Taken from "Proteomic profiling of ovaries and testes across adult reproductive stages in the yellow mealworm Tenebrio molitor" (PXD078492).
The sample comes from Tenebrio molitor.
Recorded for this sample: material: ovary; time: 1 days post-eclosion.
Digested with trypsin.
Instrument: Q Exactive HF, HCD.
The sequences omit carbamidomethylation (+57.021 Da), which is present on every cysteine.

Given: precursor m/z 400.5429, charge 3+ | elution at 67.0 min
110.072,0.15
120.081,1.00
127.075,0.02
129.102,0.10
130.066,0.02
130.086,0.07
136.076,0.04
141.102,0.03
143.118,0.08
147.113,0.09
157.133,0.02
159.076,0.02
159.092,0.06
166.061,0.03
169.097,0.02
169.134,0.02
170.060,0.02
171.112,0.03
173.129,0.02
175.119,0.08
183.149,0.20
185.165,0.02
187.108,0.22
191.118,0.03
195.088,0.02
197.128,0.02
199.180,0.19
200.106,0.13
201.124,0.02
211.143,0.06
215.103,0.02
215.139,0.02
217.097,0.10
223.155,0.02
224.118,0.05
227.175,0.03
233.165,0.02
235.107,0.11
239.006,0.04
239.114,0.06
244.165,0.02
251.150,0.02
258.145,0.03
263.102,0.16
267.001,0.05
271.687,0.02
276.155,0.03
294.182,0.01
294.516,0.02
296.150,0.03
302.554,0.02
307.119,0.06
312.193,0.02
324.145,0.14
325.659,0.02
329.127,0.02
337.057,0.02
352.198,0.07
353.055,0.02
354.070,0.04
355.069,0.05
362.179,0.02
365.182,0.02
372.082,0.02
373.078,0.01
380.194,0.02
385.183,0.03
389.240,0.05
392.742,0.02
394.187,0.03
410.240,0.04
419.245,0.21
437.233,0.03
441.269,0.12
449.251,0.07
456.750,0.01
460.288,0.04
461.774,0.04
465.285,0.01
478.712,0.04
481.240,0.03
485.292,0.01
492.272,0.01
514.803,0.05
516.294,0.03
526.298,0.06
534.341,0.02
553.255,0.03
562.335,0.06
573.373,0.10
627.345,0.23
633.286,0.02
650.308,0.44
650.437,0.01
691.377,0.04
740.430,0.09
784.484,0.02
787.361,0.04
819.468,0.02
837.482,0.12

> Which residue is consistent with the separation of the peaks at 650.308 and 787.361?
The gap equals 137.053 and corresponds to histidine (H), which has a residue mass of 137.059.

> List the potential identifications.
* LIWHPACFR: very likely, 95%

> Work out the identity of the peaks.
imm H at 110.072 | imm F at 120.081 | imm W at 159.092 | y_1 at 175.119 | a_2 at 199.180 | b_2 at 227.175 | y_5^2+ at 325.659 | internal PAC at 329.127 | y_6^2+ at 394.187 | y_7-NH3^2+ at 478.712 | y_4 at 553.255 | y_5-NH3 at 633.286 | y_5 at 650.308 | y_6 at 787.361

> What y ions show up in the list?
y1, y4, y5 and y6.

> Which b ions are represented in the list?
b2.